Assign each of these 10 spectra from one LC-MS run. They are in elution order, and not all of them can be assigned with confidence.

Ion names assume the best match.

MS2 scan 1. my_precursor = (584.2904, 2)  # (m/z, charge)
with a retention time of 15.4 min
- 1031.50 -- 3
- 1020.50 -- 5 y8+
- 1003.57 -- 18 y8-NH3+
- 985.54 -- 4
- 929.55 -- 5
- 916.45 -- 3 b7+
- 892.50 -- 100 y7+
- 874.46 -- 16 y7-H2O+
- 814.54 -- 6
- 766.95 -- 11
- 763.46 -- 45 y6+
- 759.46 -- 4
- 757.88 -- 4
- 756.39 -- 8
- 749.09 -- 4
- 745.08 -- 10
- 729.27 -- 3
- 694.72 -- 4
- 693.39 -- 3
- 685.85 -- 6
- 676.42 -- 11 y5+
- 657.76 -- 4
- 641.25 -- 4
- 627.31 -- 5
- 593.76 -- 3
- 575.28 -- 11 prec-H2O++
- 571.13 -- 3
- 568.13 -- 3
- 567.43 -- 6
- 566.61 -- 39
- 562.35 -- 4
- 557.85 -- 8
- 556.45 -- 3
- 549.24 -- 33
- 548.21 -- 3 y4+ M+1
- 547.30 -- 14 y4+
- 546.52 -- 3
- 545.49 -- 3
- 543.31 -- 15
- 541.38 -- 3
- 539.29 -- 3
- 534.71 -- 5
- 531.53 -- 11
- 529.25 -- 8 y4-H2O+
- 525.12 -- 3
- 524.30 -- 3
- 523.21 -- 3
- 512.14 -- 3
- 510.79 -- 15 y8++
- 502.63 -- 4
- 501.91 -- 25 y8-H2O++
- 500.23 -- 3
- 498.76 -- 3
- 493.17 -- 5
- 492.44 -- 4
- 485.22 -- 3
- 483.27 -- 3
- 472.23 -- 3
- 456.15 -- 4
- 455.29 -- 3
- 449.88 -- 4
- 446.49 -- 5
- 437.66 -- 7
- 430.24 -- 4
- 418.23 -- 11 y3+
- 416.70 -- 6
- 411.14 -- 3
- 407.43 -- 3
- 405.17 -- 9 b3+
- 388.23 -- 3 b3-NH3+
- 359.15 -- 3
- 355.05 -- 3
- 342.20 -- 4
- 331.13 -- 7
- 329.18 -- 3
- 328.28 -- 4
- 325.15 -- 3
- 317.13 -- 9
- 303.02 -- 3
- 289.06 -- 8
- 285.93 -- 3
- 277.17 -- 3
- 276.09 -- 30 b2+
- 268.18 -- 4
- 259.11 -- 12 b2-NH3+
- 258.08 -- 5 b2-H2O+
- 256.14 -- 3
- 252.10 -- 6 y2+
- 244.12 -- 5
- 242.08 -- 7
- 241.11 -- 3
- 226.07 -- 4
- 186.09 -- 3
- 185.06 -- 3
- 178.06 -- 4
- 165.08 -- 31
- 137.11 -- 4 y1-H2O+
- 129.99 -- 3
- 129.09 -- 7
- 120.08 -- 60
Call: FQESEER(+10.01)PK(+8.01)
Match confidence: almost certain
Protein's organism: Homo sapiens
Measured neutral mass: 1166.566 Da
Order not fixed by the main ion series: P8-K9

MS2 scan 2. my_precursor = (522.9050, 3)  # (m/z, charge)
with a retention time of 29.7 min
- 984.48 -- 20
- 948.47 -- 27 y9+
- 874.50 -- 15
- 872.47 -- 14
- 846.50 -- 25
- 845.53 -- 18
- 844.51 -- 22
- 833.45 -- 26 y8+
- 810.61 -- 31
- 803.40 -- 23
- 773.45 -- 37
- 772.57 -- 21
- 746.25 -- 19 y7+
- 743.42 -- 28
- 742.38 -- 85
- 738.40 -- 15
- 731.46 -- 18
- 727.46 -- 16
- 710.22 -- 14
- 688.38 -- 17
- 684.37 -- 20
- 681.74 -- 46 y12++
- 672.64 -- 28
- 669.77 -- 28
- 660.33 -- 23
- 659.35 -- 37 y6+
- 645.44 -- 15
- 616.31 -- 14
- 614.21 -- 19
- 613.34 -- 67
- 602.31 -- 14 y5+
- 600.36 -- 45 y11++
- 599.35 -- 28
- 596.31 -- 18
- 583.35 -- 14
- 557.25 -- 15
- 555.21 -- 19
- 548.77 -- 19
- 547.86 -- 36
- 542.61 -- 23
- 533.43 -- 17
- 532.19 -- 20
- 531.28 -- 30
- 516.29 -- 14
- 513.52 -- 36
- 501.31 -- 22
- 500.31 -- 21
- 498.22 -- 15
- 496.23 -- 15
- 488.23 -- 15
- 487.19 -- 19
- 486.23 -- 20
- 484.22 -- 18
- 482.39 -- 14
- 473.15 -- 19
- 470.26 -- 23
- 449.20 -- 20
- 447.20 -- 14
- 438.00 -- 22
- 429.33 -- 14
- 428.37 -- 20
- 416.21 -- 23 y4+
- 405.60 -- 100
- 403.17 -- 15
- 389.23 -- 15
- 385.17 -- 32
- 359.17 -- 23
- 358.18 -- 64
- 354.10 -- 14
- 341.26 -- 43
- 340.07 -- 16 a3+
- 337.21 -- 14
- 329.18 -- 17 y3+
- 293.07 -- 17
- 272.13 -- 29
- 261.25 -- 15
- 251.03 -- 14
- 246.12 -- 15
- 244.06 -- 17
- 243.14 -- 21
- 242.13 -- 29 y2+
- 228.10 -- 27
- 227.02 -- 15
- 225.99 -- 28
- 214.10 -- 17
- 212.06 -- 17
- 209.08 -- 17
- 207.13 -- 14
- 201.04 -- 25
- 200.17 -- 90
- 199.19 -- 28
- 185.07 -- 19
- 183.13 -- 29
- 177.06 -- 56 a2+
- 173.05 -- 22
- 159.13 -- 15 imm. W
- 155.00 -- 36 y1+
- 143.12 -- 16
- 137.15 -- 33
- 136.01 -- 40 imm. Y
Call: GFYDK(+8.01)DSSGWSSSK(+8.01)
Match confidence: almost certain
Protein's organism: Homo sapiens
Measured neutral mass: 1565.693 Da
Order not fixed by the main ion series: G1-F2, D4-K5

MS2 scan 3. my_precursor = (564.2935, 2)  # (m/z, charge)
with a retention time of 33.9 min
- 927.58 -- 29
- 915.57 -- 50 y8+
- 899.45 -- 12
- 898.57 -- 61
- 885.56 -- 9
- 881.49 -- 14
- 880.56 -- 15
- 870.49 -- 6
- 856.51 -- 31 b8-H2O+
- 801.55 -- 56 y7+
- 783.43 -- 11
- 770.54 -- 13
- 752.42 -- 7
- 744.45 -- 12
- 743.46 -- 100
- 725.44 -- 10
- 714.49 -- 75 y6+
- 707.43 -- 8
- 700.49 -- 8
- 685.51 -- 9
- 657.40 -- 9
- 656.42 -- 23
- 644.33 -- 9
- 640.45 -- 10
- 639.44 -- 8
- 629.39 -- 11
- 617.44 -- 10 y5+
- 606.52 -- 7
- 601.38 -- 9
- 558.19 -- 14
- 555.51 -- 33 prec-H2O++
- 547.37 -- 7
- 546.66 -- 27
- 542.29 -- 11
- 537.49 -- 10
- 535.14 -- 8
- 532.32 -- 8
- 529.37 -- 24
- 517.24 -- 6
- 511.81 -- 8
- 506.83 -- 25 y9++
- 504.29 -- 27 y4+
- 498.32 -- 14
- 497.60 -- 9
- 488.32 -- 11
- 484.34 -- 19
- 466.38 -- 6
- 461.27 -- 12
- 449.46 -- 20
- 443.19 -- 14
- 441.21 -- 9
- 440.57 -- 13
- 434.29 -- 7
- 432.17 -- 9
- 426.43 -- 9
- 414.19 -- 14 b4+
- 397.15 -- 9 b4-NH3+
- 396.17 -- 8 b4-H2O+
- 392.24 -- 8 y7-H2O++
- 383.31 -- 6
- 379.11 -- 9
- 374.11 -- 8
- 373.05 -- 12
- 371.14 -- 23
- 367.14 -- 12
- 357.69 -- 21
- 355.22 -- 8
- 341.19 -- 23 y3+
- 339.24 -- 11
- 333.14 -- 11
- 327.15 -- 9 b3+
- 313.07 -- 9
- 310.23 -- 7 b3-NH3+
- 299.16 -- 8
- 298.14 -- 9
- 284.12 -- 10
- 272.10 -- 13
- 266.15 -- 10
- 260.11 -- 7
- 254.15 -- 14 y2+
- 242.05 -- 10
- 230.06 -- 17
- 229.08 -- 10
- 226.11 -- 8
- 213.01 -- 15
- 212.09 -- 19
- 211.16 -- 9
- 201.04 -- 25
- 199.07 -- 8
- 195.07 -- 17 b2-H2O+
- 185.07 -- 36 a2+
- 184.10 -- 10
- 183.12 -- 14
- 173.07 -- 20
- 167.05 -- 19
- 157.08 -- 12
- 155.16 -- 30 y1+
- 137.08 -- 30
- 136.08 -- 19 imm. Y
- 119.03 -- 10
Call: DPNSPLYSVK(+8.01)
Match confidence: almost certain
Measured neutral mass: 1126.572 Da
Order not fixed by the main ion series: none

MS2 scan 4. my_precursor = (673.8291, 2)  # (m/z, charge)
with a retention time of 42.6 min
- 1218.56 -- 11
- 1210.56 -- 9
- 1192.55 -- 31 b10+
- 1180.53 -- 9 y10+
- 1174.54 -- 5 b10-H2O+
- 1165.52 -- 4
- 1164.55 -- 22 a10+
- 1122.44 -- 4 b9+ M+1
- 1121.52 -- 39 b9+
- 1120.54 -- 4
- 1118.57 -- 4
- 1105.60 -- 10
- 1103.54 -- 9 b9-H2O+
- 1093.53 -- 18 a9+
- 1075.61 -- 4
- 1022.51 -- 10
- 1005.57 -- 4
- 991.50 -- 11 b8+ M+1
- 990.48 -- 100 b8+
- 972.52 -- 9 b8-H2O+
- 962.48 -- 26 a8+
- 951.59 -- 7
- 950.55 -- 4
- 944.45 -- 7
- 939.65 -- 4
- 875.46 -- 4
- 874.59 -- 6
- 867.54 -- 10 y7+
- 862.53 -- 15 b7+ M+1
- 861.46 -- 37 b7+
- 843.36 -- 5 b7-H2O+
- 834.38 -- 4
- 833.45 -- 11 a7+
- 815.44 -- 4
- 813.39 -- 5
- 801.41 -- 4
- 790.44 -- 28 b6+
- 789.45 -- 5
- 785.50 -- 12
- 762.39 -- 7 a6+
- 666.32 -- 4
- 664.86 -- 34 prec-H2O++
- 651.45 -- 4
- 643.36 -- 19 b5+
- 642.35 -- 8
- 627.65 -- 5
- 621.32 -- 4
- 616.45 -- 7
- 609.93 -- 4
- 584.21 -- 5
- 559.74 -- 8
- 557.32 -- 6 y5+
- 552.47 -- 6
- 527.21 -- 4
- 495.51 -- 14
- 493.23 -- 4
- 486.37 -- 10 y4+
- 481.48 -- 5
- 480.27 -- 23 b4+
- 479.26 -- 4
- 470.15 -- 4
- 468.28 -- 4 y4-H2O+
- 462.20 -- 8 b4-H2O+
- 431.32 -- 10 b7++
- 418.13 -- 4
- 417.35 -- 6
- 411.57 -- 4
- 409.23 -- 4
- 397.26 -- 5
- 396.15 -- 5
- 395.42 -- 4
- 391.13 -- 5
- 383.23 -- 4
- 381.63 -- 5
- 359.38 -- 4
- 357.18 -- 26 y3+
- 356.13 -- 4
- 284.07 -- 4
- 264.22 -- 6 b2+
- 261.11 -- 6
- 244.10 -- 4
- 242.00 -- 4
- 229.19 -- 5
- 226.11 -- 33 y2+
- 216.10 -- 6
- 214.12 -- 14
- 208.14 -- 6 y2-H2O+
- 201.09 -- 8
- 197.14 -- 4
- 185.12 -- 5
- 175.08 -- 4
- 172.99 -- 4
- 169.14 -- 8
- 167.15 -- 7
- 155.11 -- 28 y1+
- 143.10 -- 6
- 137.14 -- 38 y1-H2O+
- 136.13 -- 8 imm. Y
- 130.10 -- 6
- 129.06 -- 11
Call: R(+10.01)PTDYFAEMAK(+8.01)
Match confidence: almost certain
Protein's organism: Homo sapiens
Measured neutral mass: 1345.644 Da
Order not fixed by the main ion series: T3-D4

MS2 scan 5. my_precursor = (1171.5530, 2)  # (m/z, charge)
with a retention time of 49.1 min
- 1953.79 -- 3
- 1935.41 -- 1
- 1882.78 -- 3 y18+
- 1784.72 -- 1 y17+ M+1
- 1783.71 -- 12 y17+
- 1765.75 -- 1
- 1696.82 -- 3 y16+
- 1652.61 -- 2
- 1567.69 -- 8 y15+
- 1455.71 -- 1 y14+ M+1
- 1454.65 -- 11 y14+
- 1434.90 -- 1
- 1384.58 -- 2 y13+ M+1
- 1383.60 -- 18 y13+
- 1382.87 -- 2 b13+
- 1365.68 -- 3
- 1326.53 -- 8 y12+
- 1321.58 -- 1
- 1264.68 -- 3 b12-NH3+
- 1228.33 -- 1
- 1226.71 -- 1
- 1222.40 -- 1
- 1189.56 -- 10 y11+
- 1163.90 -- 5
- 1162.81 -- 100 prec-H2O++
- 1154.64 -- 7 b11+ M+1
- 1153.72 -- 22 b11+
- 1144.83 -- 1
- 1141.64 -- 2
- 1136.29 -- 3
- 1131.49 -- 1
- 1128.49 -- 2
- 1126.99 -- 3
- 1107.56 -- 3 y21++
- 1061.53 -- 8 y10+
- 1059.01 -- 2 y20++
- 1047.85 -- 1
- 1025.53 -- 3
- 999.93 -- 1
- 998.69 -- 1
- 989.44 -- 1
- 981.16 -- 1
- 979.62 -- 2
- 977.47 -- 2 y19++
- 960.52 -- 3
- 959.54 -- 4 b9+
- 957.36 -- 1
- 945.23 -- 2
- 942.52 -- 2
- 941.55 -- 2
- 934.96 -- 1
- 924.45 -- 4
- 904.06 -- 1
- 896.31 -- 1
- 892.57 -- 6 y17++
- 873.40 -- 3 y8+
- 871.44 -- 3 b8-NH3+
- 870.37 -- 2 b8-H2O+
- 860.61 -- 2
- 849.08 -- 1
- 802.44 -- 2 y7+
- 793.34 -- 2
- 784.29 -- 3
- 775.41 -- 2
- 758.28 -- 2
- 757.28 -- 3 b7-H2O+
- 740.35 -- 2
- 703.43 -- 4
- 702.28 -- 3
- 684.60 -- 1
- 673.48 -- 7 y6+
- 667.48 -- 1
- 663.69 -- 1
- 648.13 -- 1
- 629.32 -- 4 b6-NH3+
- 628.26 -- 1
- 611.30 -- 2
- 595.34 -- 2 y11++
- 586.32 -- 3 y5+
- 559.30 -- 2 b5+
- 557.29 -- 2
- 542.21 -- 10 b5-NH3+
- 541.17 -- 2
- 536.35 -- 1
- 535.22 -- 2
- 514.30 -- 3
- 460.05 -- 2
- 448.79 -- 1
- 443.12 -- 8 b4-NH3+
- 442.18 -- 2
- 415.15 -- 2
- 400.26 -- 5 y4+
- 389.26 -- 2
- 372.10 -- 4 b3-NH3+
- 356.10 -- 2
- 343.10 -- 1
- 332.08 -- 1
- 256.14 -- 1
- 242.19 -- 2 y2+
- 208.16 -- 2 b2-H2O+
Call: QPYAVSELAGHQTSAESWGTGR(+10.01)
Match confidence: almost certain
Protein's organism: Homo sapiens
Measured neutral mass: 2341.091 Da
Order not fixed by the main ion series: G19-T20, G21-R22

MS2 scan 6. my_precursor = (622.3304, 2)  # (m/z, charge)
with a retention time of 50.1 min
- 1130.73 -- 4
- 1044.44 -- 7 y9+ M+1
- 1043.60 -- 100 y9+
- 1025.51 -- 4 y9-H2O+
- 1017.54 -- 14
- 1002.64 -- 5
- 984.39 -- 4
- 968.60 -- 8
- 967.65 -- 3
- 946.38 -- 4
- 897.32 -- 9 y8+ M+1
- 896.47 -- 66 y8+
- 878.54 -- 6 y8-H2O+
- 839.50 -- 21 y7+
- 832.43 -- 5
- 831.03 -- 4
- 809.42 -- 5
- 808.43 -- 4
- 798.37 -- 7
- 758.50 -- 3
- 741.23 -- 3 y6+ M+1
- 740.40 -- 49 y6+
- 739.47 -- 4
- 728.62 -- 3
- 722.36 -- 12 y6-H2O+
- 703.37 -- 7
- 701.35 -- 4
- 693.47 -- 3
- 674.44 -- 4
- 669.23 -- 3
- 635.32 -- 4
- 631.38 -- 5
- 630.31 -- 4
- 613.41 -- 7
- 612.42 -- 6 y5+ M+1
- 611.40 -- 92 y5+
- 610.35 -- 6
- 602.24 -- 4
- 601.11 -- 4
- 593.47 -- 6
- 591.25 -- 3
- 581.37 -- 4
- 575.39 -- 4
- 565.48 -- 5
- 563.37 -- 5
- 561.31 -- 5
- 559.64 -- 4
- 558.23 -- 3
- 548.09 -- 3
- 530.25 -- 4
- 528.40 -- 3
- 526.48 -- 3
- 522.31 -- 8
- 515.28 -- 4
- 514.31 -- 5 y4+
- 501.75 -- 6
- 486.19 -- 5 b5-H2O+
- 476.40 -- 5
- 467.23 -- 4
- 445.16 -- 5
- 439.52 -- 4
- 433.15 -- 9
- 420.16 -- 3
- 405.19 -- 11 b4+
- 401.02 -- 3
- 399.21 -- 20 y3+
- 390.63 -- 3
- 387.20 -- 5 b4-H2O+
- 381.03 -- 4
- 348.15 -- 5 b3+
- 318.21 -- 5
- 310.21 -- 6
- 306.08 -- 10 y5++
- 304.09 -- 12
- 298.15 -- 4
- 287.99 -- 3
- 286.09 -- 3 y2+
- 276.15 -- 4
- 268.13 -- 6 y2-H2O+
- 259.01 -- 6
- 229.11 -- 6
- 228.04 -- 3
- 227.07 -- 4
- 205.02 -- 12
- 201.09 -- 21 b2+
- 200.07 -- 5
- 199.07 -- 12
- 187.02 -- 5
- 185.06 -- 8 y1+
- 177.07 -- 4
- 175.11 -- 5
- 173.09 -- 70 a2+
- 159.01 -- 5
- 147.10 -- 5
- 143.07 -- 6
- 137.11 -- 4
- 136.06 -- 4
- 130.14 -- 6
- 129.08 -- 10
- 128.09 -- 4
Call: TVFGVEPDLTR(+10.01)
Match confidence: almost certain
Protein's organism: Homo sapiens
Measured neutral mass: 1242.646 Da
Order not fixed by the main ion series: T1-V2

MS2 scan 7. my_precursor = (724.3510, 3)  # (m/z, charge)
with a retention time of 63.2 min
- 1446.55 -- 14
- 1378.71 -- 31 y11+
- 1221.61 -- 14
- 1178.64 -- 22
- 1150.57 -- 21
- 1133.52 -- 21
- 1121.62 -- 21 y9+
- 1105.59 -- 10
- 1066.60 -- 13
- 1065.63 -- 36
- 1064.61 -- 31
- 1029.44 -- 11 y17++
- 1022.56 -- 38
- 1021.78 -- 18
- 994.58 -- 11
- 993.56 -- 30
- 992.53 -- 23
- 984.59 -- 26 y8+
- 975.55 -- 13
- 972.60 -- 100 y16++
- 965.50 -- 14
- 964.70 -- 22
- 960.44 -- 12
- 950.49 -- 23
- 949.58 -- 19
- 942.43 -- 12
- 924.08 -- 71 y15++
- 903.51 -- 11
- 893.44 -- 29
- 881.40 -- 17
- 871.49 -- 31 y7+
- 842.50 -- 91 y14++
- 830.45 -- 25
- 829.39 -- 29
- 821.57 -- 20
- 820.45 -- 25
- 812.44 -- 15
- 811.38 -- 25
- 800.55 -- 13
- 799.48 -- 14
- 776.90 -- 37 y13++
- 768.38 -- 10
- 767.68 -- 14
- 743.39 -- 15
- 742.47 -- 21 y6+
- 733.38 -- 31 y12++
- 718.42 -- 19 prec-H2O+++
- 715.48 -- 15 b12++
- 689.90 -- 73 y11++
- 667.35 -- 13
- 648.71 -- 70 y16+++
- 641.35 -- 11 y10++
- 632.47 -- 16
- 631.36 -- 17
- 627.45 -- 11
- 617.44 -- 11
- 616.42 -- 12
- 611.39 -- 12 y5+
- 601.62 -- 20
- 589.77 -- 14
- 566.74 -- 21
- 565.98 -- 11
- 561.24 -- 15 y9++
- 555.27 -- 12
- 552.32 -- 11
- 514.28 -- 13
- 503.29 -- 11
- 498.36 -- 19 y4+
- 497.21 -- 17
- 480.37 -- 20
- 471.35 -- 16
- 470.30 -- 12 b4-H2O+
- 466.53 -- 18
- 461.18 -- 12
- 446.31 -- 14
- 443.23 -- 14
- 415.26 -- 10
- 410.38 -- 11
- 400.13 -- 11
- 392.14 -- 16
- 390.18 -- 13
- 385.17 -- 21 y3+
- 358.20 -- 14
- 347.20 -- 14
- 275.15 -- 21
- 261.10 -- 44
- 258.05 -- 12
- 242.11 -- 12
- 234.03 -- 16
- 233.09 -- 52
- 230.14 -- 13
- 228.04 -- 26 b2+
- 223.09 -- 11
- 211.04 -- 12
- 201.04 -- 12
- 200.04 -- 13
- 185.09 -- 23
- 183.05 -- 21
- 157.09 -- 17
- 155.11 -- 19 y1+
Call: INPYMSSPC(+57.02)HIEMILTEK(+8.01)
Match confidence: almost certain
Protein's organism: Homo sapiens
Measured neutral mass: 2170.031 Da
Order not fixed by the main ion series: T16-E17

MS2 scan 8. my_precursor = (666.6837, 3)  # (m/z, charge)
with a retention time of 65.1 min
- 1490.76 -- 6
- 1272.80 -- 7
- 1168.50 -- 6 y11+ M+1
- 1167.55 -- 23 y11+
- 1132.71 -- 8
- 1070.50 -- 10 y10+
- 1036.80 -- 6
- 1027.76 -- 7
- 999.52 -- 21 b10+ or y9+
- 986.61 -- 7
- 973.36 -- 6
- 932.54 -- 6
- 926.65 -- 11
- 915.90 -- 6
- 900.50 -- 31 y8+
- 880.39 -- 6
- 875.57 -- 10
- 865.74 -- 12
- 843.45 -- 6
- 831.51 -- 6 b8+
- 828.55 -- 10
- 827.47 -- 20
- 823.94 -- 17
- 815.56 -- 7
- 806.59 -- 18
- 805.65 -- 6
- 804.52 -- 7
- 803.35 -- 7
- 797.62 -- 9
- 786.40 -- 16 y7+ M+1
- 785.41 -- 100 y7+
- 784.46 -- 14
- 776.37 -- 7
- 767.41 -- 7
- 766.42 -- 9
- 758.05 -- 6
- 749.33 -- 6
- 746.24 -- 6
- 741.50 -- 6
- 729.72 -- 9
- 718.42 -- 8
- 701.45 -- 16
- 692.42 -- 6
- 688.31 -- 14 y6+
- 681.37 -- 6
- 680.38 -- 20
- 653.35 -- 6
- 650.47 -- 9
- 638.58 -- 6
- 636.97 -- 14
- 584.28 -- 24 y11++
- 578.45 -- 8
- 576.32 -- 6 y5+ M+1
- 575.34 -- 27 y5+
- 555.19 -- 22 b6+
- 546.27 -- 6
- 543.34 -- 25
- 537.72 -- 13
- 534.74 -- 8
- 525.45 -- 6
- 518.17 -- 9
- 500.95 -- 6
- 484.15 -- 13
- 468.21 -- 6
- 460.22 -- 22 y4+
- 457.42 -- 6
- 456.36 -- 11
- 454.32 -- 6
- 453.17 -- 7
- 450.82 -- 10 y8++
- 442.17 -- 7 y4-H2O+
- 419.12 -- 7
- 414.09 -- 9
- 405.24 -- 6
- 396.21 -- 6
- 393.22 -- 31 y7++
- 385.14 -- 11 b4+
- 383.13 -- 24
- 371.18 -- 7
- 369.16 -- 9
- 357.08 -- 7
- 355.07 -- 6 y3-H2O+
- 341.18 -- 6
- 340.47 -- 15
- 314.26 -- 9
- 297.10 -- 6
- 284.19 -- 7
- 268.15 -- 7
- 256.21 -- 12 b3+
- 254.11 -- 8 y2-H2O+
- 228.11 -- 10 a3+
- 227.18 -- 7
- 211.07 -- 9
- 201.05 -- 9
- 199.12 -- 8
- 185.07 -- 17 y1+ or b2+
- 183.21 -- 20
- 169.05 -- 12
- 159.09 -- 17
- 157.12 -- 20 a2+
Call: AIAELGIYPAVDPLDSTSR(+10.01)
Match confidence: almost certain
Protein's organism: Homo sapiens
Measured neutral mass: 1997.029 Da
Order not fixed by the main ion series: A1-A3, L5-G6, I7-Y8, A10-V11, S16-R19

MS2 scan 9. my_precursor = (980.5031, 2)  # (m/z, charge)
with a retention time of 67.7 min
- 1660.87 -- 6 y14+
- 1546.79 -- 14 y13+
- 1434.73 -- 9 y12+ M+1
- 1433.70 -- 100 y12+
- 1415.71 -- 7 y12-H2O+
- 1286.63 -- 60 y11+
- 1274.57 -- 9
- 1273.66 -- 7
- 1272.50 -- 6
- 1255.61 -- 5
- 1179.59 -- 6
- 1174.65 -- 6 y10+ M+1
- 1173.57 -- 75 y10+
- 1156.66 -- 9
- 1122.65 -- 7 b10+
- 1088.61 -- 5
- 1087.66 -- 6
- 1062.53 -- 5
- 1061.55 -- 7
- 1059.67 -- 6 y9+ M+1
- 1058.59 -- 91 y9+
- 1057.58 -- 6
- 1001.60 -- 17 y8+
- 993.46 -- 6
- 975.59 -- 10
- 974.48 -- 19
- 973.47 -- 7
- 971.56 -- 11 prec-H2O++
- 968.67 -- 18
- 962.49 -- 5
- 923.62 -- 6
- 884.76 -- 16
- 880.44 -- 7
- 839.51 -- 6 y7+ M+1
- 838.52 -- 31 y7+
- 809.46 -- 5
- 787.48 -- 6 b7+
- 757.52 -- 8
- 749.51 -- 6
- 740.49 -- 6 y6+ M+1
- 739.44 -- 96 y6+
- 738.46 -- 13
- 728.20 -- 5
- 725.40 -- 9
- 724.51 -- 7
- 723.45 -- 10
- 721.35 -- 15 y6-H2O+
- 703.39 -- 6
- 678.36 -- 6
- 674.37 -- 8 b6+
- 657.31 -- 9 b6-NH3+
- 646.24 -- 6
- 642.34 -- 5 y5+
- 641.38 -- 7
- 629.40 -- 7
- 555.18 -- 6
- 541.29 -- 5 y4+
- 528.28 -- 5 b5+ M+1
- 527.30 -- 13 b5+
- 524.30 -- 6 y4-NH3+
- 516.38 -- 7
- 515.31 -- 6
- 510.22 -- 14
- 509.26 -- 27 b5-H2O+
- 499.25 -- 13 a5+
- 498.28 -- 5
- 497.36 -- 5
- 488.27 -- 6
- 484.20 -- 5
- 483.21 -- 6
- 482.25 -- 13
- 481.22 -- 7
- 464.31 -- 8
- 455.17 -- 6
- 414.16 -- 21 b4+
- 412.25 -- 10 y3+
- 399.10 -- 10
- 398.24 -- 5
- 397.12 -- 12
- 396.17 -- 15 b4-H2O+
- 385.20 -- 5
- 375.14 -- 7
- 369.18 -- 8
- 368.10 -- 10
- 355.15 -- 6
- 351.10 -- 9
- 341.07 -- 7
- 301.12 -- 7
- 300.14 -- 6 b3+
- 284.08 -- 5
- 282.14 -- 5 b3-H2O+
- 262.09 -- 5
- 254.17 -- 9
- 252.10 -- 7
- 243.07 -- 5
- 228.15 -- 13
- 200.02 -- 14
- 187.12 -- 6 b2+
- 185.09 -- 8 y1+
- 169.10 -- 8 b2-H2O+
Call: EGINIFLDGYVPTENLR(+10.01)
Match confidence: almost certain
Protein's organism: Homo sapiens
Measured neutral mass: 1958.992 Da
Order not fixed by the main ion series: E1-G2, N15-L16

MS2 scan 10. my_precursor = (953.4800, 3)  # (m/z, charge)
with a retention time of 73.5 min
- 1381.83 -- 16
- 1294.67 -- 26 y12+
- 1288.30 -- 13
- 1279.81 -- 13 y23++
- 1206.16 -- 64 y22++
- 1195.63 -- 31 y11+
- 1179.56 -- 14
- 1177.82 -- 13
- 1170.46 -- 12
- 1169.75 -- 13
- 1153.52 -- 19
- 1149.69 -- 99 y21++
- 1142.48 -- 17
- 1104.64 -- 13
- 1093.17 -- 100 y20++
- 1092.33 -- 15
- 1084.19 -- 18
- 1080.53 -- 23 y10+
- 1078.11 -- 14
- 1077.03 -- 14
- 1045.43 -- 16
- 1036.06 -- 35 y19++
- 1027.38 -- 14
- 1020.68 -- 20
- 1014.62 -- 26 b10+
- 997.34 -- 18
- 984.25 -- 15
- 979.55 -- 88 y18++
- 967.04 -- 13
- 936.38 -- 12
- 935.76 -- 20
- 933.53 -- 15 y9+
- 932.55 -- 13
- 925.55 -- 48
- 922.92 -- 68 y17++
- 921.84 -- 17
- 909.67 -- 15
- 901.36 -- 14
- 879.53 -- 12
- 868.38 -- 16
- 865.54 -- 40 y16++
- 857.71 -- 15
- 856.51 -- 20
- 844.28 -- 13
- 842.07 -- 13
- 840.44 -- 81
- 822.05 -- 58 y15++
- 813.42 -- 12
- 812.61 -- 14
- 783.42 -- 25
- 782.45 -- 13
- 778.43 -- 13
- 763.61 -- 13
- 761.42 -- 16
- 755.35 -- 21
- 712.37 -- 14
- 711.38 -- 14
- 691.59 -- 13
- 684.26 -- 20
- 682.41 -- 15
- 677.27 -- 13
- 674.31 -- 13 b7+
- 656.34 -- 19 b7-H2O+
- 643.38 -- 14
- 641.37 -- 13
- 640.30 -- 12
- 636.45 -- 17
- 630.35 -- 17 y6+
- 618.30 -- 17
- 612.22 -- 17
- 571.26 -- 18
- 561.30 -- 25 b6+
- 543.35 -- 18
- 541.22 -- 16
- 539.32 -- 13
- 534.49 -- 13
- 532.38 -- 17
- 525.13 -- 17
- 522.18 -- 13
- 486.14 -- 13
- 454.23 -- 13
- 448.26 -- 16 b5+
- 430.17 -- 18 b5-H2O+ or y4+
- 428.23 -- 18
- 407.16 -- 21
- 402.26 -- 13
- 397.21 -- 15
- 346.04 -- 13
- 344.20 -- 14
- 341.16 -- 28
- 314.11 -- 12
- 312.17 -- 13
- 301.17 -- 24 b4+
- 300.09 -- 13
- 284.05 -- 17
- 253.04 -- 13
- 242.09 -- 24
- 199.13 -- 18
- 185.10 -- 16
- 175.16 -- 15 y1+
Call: DGAGFLINLIDSPGH(+57.02)VDFSSEVTAALR
Match confidence: more likely than not
Measured neutral mass: 2857.418 Da

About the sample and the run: Taxon: Homo sapiens. Sample conditions: strain: HEK293 Flp-In T-REx; material: whole cell lysate; medium: SILAC DMEM high glucose with 10% dialyzed FBS; time: 72 h after siRNA transfection; silac mix: TRABD siRNA versus non-targeting siRNA. Proteins were cut into peptides with trypsin. MS instrument: Orbitrap Ascend | fragmentation: HCD. Low-resolution MS/MS; allow 0.5 m/z on fragment masses.